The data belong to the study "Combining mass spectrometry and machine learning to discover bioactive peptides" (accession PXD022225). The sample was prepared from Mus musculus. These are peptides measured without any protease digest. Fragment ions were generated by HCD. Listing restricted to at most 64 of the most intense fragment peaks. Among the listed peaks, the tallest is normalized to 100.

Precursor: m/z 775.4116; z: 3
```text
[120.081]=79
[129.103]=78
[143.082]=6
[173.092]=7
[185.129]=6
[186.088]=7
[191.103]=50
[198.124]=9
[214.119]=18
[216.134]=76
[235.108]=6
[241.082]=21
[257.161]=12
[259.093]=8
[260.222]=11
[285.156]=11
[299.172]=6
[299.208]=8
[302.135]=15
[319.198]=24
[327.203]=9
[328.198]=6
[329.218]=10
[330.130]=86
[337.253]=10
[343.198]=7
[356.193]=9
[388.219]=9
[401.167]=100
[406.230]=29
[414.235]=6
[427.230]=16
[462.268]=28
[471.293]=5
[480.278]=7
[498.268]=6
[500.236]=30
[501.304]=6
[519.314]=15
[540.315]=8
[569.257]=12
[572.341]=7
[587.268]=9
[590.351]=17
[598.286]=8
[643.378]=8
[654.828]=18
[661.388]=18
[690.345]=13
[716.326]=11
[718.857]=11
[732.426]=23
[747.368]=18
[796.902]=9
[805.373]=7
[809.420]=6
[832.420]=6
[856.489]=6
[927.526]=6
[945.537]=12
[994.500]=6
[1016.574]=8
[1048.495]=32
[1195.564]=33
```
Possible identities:
1) (ac)-TDAAVSFAKDFLAGGVAAAISKTA	secure
Modified residues: acetylation on the N-terminus
Molecular formula: C104H166N26O34
Error: +3.0 ppm
Explained intensity: 81%
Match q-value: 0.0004
From protein: ADP/ATP translocase 2 (Slc25a5, P51881)
Protein positions: 2-25
Species: Mus musculus
Residues the ladder does not order: T1-D2, F7-A8, K9-D10, T23-A24
Ions assigned:
401.167	b_4
330.130	b_3
120.081	immonium F
216.134	internal SK
191.103	y_2
1195.564	b_11
1048.495	b_10
500.236	b_5
406.230	y_4
319.198	y_3
732.426	y_8
241.082	b_2-H2O
214.119	internal GGV
654.828	b_12++
661.388	y_7
747.368	b_15++
590.351	y_6
302.135	a_3
519.314	y_5
690.345	b_13++
945.537	y_11
569.257	b_6-H2O
716.326	b_7-H2O
285.156	internal AGGV
718.857	b_14++
329.218	internal ISK
587.268	b_6
327.203	internal AAAI
796.902	b_16++
388.219	y_4-H2O
198.124	internal SK-H2O
598.286	b_11++
643.378	y_7-H2O
1016.574	y_12
259.093	b_2
173.092	y_2-H2O
343.198	internal AAIS
186.088	internal AGG
572.341	y_6-H2O
805.373	b_8
299.172	internal LAGG
143.082	internal AA
185.129	internal LA
235.108	internal SF
832.420	b_17++
501.304	y_5-H2O
927.526	y_11-H2O